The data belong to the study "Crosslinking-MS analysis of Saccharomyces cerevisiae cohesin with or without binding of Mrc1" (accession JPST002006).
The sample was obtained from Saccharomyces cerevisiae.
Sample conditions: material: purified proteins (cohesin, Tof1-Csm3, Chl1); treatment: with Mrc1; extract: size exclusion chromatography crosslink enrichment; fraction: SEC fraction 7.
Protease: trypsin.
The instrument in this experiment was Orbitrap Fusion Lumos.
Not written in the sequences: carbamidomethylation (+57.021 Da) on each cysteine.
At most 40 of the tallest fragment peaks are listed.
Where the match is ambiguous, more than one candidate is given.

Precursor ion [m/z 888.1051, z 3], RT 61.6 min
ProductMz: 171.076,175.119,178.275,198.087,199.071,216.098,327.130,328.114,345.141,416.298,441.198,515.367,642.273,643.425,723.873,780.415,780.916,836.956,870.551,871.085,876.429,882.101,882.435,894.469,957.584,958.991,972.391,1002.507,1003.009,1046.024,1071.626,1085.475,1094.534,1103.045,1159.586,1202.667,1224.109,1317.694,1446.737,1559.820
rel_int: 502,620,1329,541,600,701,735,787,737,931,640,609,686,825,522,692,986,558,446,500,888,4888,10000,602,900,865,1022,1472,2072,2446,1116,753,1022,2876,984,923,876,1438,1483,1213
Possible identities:
1. QSELNSSEDILEDMNSNLQVLKR, 99%
Modified residues: none; Precursor mass error: +0.7 ppm; Bonds covered: 19 of 22; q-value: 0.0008; Protein: Structural maintenance of chromosomes protein 1 (SMC1, P32908); Organism: Saccharomyces cerevisiae; Order not fixed by the main ion series: Q1-S2, N17-L18, L21-K22
Identified fragments:
y1	175.119
b2-H2O	198.087
b2-NH3	199.071
b2	216.098
b3-H2O	327.130
b3-NH3	328.114
b3	345.141
y3	416.298
b4-NH3	441.198
y4	515.367
b6-NH3	642.273
y5	643.425
y12++	723.873
y13++	780.415
y13++ M+1	780.916
y14++	836.956
y7	870.551
precursor-H2O+++	882.101
precursor-NH3+++	882.435
y15++	894.469
y8	957.584
y16++	958.991
b9-H2O	972.391
y17++	1002.507
y17++ M+1	1003.009
y18++	1046.024
y9	1071.626
b10-H2O	1085.475
y19-NH3++	1094.534
y19++	1103.045
y20++	1159.586
y10	1202.667
y21++	1224.109
y11	1317.694
y12	1446.737
y13	1559.820